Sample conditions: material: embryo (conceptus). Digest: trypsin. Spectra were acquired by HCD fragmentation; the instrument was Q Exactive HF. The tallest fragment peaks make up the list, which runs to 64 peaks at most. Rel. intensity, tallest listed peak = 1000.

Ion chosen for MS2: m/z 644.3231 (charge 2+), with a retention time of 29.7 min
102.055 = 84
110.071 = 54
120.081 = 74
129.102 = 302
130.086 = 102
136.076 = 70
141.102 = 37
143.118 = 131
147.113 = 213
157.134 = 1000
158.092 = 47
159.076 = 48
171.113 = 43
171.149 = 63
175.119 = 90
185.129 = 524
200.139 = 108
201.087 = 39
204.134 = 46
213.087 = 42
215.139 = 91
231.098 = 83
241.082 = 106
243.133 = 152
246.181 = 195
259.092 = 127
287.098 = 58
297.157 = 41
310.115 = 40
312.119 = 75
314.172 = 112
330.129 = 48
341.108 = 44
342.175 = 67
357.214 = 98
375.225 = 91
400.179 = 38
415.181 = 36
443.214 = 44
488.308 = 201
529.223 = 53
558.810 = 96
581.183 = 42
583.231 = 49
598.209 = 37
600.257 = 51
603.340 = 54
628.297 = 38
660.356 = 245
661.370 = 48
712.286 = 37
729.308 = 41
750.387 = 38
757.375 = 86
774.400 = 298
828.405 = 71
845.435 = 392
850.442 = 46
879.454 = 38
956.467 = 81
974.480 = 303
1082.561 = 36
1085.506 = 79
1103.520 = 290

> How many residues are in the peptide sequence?
Length: 12 residues.

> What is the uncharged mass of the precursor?
The value is 1286.632 Da, the product of (m/z − 1.00728) and 2.

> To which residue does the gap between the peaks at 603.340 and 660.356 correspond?
Between the peaks lies a gap of 57.016, matching glycine (G), for which the residue mass is 57.021.

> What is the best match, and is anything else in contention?
1. ALEQ(deam)ANGDLEVK - almost certain

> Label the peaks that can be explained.
E immonium	102.055
y1-H2O+	129.102
y1-NH3+	130.086
y1+	147.113
a2+	157.134
b2+	185.129
internal-Q(deam)A	201.087
internal-LE-CO	215.139
internal-EQ(deam)-CO	231.098
internal-EQ(deam)-H2O	241.082
internal-LE	243.133
y2+	246.181
internal-EQ(deam)	259.092
internal-NGD	287.098
internal-EQ(deam)A-H2O	312.119
b3+	314.172
internal-EQ(deam)A	330.129
y3-H2O+	357.214
y3+	375.225
internal-GDLE	415.181
b4+	443.214
y4+	488.308
y5+	603.340
b6+	628.297
y6+	660.356
y7-NH3+	757.375
y7+	774.400
y8-NH3+	828.405
y8+	845.435
y9-H2O+	956.467
y9+	974.480
y10-H2O+	1085.506
y10+	1103.520